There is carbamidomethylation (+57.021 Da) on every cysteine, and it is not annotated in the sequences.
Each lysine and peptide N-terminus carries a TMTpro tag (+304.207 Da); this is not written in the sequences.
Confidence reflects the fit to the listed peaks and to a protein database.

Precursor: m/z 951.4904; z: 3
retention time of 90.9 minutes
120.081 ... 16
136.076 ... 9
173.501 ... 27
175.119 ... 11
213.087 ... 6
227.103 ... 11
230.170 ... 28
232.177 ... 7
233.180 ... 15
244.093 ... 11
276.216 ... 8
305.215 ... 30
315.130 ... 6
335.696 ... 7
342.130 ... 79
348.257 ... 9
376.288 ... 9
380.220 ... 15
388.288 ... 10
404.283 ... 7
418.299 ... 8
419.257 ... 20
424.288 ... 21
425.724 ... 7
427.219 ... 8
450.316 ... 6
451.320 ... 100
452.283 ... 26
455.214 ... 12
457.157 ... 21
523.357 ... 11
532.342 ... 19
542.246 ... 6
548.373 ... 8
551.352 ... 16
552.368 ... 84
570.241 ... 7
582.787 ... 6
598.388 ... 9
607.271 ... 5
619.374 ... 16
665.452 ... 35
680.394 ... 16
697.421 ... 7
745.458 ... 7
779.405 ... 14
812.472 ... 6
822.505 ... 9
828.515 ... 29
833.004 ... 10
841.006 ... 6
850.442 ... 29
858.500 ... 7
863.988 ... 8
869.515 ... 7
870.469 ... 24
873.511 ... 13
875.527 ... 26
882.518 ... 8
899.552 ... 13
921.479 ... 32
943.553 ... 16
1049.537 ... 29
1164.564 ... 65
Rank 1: NISCAAQDPEDLSTFAYITK (99%)
Modifications: only the fixed ones
Calculated monoisotopic mass: 2851.4559 Da
Precursor error: -2.3 ppm
Assigned peaks: {"immonium F": 120.081, "immonium Y": 136.076, "internal DP": 213.087, "internal PE": 227.103, "internal QD": 244.093, "tag ion": 305.215, "internal AQD": 315.130, "internal DPE": 342.130, "b1": 419.257, "y1": 451.320, "internal PEDL": 455.214, "internal DPED": 457.157, "b2": 532.342, "internal PEDLS": 542.246, "y2": 552.368, "b3": 619.374, "y3": 665.452, "b4": 779.405, "y4": 828.515, "b5": 850.442, "y5-NH3": 882.518, "y5": 899.552, "b6": 921.479, "b7": 1049.537, "b8": 1164.564}

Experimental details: The biological material was derived from Rattus norvegicus. The sample: material: whole brain. Proteolysis: trypsin. The peptide ions were fragmented by HCD; the mass spectrometer was Orbitrap Fusion.